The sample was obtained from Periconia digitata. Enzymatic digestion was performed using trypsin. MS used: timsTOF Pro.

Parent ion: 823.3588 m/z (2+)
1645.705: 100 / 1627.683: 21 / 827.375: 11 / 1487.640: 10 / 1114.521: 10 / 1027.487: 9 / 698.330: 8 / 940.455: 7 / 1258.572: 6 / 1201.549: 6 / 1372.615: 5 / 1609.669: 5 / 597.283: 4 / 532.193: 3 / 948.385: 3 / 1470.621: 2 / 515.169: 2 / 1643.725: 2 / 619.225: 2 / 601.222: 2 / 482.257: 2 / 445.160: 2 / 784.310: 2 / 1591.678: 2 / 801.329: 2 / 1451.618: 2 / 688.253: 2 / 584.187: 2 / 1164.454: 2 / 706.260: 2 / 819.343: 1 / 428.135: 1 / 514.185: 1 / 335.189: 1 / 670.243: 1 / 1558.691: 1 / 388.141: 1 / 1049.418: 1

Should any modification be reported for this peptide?
None.

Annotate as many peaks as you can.
y3: 335.189
b4: 388.141
b5-17: 428.135
b5: 445.160
y4: 482.257
b6-18: 514.185
b6-17: 515.169
b6: 532.193
y5: 597.283
b7-18: 601.222
b7: 619.225
b8-18: 688.253
y6: 698.330
b8: 706.260
b9-18: 801.329
b9: 819.343
y7: 827.375
y8: 940.455
b10: 948.385
y9: 1027.487
b11: 1049.418
y10: 1114.521
b12: 1164.454
y11: 1201.549
y12: 1258.572
y13: 1372.615
y14-17: 1470.621
y14: 1487.640
y15: 1558.691
prec: 1645.705

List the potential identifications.
  SADNGSSSLETDFTSK 0.99

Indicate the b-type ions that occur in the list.
b4, b5, b6, b7, b8, b9, b10, b11 and b12.

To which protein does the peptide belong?
DUF7871 domain-containing protein (PDIGIT_LOCUS13182, A0A9W4UQ36), residues 60 to 75.

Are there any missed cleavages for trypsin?
No.

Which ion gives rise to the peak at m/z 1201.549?
The ion observed at m/z 1201.549 is y11. It represents the last 11 residues (SSSLETDFTSK), charge 1+.